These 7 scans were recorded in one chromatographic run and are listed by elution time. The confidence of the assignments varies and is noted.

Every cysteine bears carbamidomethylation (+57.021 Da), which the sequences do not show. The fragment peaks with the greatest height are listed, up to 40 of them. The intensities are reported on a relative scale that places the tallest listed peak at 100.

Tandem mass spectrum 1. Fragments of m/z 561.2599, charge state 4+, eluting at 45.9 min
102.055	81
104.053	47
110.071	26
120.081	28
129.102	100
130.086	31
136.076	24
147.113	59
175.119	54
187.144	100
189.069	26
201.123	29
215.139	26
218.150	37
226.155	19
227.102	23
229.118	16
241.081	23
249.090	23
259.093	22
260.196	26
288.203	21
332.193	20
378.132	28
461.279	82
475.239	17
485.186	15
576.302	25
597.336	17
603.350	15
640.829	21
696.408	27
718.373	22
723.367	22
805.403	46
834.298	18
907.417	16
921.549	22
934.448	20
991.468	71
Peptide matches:
1) TM(+15.99)EPEEEVEDDPKVHLEAK picked at isotope +1, probability 99%
Backbone bonds with an ion: 9 of 18
Peak identities: Imm-E (102.055), Imm-M (104.053), Imm-H (110.071), y1-H2O (129.102), y1-NH3 (130.086), y1 (147.113), y2-NH3 (201.123), y2 (218.150), b2 (249.090), b3 (378.132), y8^2+ (461.279), int(EPEE) (485.186), y10^2+ (576.302), y5 (597.336), y11^2+ (640.829), y6 (696.408), y8 (921.549)

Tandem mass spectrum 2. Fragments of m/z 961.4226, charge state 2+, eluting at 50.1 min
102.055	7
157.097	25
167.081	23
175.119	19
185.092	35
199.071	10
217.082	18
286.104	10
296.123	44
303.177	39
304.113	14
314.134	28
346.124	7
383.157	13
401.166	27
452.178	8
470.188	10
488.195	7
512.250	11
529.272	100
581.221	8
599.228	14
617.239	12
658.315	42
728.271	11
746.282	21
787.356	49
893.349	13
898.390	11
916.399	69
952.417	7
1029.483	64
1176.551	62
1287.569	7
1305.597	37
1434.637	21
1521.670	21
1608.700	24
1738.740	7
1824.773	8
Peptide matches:
1) PSESSEEFLEEEPEQR, probability 99%
Mass error: +4.2 ppm; Backbone bonds with an ion: 14 of 15
Peak identities: Imm-E (102.055), a2 (157.097), b2-H2O (167.081), y1 (175.119), b2 (185.092), int(SE-H2O) (199.071), int(SE) (217.082), int(SES-H2O) (286.104), b3-H2O (296.123), y2 (303.177), int(SES) (304.113), b3 (314.134), int(SEE) (346.124), b4-H2O (383.157), b4 (401.166), b5-H2O (470.188), b5 (488.195), y4-NH3 (512.250), y4 (529.272), b6-H2O (599.228), b6 (617.239), y5 (658.315), b7-H2O (728.271), b7 (746.282), y6 (787.356), b8 (893.349), y7-H2O (898.390), y7 (916.399), parent-H2O^2+ (952.417), y8 (1029.483), y9 (1176.551), y10 (1305.597), y11 (1434.637), y12 (1521.670), y13 (1608.700), y15 (1824.773)

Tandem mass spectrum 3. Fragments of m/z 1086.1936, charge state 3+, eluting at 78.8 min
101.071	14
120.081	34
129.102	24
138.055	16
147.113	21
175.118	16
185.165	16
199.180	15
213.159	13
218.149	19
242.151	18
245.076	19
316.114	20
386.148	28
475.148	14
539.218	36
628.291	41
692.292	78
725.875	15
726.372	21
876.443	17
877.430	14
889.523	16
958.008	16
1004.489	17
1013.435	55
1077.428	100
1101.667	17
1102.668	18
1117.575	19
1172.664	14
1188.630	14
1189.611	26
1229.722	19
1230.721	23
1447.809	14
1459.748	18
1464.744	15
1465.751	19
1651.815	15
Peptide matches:
1) VLAGLLHLGNIQFAASEDEAQPCQPM(+15.99)DDAK picked at isotope +2, probability 55%
Peak identities: Imm-Q (101.071), Imm-F (120.081), y1-H2O (129.102), y1 (147.113), a2 (185.165), b2 (213.159), y2 (218.149), int(LAG) (242.151), int(DEA) (316.114), int(QPC) (386.148), int(PM(+15.99)DD) (475.148), y9^2+ (539.218), y6-CH4SO (628.291), y6 (692.292), y9-CH4SO (1013.435), y9 (1077.428), b11 (1101.667), b11 isotope (1102.668), b12 (1229.722), b12 isotope (1230.721)

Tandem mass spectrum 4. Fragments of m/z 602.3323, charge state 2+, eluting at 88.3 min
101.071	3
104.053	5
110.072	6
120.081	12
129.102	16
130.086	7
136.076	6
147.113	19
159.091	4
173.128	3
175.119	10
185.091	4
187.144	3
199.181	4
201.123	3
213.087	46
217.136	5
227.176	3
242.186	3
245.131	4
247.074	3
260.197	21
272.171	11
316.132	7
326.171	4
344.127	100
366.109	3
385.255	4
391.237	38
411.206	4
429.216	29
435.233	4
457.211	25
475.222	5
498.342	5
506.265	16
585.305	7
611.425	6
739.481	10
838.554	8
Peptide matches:
1) M(+15.99)W(+31.99)VQLLIPR, probability 40%
Peak identities: Imm-Q (101.071), Imm-M (104.053), Imm-W (159.091), y1 (175.119), y2 (272.171), b2 (366.109), y3 (385.255), y4 (498.342), y5 (611.425), y6 (739.481), y7 (838.554)

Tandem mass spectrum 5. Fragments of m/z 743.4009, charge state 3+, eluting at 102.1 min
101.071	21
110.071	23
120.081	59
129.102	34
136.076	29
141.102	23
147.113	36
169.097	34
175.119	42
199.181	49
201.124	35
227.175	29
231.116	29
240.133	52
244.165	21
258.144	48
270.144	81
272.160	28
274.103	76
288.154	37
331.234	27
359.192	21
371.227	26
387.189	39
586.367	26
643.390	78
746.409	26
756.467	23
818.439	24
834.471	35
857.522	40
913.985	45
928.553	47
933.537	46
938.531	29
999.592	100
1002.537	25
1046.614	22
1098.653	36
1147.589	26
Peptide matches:
1) SSLLSALLAEM(+15.99)DKVEGHVAIK picked at isotope +1, probability 60%
Peak identities: Imm-H (110.071), y1-H2O (129.102), y1 (147.113), b3-H2O (270.144), b3 (288.154), y3 (331.234), y8-H2O (834.471), y17^2+ (913.985)

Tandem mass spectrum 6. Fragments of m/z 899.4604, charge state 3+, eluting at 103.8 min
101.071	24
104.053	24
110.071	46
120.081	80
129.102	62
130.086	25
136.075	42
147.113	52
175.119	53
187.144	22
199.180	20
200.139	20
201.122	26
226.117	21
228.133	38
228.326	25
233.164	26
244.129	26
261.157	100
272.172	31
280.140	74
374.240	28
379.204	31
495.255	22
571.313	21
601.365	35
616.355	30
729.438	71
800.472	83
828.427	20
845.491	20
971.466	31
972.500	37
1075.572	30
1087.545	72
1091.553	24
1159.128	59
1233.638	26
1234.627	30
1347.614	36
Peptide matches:
1) RLFAQLAGDDM(+15.99)EVSATELMNILNK picked at isotope +1, probability 90%
Backbone bonds with an ion: 11 of 23
Peak identities: Imm-Q (101.071), Imm-M (104.053), Imm-F (120.081), y1-H2O (129.102), y1-NH3 (130.086), y1 (147.113), int(NI-CO) (200.139), int(NI) (228.133), y2-NH3 (244.129), y2 (261.157), y3 (374.240), y5 (601.365), b5 (616.355), b6 (729.438), b7 (800.472), y7 (845.491), y9 (1075.572), b10 (1087.545), y11 (1233.638)

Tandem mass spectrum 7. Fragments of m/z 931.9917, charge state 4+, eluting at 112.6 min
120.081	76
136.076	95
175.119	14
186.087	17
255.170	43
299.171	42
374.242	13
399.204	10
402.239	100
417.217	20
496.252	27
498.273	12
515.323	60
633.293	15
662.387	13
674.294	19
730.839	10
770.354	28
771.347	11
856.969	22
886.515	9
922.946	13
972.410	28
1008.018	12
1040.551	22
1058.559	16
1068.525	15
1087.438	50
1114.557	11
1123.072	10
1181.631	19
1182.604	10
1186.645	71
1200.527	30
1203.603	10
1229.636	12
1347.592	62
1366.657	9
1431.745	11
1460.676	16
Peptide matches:
1) GPMLVNTLVDYYLETSSQPALHILTTLQEPHDK picked at isotope +1, probability 90%
Backbone bonds with an ion: 13 of 32
Peak identities: Imm-Y (136.076), b4 (399.204), y4 (496.252), b5 (498.273), y15^2+ (856.969), y18^2+ (1008.018), b10 (1040.551), y19^2+ (1058.559), y9 (1068.525), y20-NH3^2+ (1114.557), y20^2+ (1123.072), y10 (1181.631), b11 (1203.603), b12 (1366.657), y12 (1431.745)

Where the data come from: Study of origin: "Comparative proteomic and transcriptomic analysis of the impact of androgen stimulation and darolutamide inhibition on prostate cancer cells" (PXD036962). Sample species: Homo sapiens. Sample conditions: strain: VCaP; material: prostate cancer cell line. The digesting enzyme was trypsin. MS instrument: Q Exactive Plus | fragmentation: HCD.